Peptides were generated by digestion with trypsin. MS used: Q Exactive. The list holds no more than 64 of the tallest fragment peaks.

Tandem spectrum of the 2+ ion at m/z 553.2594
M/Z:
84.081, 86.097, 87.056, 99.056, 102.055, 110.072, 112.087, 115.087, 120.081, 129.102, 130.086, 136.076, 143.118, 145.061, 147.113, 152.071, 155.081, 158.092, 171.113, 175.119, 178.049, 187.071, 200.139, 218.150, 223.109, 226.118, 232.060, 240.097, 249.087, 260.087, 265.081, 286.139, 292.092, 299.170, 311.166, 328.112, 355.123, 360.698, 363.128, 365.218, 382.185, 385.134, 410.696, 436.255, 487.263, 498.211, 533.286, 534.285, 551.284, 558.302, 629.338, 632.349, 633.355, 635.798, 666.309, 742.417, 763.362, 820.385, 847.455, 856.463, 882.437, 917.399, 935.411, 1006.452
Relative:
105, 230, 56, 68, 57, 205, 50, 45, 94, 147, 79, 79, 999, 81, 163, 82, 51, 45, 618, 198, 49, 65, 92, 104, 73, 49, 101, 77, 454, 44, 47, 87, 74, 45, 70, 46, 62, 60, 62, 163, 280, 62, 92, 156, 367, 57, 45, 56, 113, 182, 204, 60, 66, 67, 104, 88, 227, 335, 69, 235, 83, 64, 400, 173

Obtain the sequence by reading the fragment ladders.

The neutral mass of the precursor (m/z 553.2594, 2+) is 1104.504 Da.

With water plus a proton (19.018) as the starting point, the y ladder from the C-terminus reads:
y1 147.113: +128.095 = K
y2 218.150: +71.037 = A
y3 365.218: +147.068 = F
y4 436.255: +71.037 = A
y5 551.284: +115.029 = D
y6 666.309: +115.025 = D
y7 763.362: +97.053 = P
y8 820.385: +57.023 = G
y9 935.411: +115.026 = D
y10 1006.452: +71.041 = A
Delta mass, final y ion to intact peptide (MH+): 99.06 = V

Start at 1.007 (a proton) and follow the b series from the N-terminus:
b2 171.113: +170.106 = perhaps A + V, or G + L/I (order unknown)
b3 286.139: +115.026 = D

The peptide assignment is VADGPDDAFAK, for which the calculated mass is 1104.509 Da.

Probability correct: 99%
Fragment annotation: 147.113 y1 | 218.150 y2 | 365.218 y3 | 436.255 y4 | 551.284 y5 | 666.309 y6 | 763.362 y7 | 382.185 y7++ | 820.385 y8 | 410.696 y8++ | 935.411 y9 | 1006.452 y10 | 171.113 b2 | 286.139 b3 | 129.102 y1-H2O | 130.086 y1-NH3 | 200.139 y2-H2O | 917.399 y9-H2O | 143.118 a2 | 155.081 internal GP | 187.071 internal AD | 328.112 internal PDD | 385.134 internal DGPD | 84.081 imm. K-NH3 | 120.081 imm. F